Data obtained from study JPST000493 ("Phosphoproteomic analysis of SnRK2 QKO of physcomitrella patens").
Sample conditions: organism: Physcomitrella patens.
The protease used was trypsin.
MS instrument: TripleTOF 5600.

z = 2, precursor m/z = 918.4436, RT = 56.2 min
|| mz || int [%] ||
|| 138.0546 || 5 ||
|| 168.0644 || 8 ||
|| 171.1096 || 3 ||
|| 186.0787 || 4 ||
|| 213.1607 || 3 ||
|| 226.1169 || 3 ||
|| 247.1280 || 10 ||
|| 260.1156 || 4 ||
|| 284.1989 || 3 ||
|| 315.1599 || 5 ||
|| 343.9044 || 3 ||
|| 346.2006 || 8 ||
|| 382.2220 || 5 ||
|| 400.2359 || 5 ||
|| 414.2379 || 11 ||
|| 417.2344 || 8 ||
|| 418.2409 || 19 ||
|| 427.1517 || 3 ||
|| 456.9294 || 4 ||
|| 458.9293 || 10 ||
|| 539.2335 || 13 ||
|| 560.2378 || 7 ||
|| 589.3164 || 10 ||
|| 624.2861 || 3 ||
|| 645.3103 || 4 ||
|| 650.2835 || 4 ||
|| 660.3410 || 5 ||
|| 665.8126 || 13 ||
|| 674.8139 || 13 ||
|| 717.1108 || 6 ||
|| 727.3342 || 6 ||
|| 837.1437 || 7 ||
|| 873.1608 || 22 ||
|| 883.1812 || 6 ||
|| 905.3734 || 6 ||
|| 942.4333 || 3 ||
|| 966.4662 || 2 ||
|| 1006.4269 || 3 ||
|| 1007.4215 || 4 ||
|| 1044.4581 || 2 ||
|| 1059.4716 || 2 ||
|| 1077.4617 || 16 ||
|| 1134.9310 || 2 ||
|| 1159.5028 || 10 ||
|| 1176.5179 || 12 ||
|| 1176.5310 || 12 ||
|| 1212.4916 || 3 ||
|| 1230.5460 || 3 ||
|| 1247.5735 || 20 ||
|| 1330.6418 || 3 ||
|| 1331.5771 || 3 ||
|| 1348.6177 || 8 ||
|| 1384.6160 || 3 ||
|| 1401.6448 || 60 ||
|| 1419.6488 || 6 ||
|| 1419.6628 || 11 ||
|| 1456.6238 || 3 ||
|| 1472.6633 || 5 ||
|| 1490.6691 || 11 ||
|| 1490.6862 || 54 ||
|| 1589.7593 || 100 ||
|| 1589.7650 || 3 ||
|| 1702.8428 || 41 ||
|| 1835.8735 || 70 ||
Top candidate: TASEGGFQNNAVATAAVLD
ID confidence: confident
PTMs: none
Formula: C77H122N22O30
Theoretical neutral mass: 1834.8697 Da
Precursor mass error: +1.6 ppm
Explained intensity: 63%
Cleavages seen: 10 of 18
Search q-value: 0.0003
Termini: one end was not made by the enzyme
Fragment matches:
ion	m/z
internal VL	213.1607
y2	247.1280
internal AVL	284.1989
y3	346.2006
y4	417.2344
y6	589.3164
b7	650.2835
b10	1006.4269
b11	1077.4617
b12-NH3	1159.5028
b12	1176.5310
b13-NH3	1230.5460
b13	1247.5735
b14-NH3	1331.5771
b14	1348.6177
b15-H2O	1401.6448
b15	1419.6488
b16-H2O	1472.6633
b16	1490.6862
b17	1589.7593
b18	1702.8428
p	1835.8735